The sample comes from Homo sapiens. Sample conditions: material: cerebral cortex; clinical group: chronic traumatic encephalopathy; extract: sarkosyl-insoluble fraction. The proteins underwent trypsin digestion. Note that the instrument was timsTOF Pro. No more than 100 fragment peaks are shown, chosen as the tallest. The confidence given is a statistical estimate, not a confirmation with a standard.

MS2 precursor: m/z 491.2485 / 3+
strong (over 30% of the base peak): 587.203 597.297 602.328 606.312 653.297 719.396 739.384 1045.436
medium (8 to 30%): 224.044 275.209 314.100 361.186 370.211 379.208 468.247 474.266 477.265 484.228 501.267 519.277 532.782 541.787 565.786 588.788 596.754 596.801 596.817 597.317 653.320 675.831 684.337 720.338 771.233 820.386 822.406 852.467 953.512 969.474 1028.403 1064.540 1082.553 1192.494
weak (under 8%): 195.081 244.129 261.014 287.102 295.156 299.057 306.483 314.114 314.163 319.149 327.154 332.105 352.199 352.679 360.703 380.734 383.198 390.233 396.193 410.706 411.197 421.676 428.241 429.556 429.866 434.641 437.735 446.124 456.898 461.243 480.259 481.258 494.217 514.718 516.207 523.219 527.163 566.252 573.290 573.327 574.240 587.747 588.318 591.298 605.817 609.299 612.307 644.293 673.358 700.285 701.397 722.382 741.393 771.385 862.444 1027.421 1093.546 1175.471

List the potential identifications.
NFQETIHQLEGR
Match confidence: almost certain

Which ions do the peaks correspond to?
352.20	internal-TIH
361.19	y3
379.21	internal-IHQ
474.27	y4
477.27	y8²⁺
480.26	internal-TIHQ
532.78	y9-H2O²⁺
541.79	y9²⁺
596.80	y10-H2O²⁺
597.30	y10-NH3²⁺
602.33	y5
605.82	y10²⁺
739.38	y6
852.47	y7
953.51	y8
1064.54	y9-H2O
1082.55	y9
1093.55	b9-H2O

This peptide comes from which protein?
TNF receptor-associated factor 6 (TRAF6, Q9Y4K3), residues 294 to 305.

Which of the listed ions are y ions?
y3, y4, y5, y6, y7, y8, y9 and y10.

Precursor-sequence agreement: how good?
The deviation from the calculated m/z of 491.2478 is +1.4 ppm.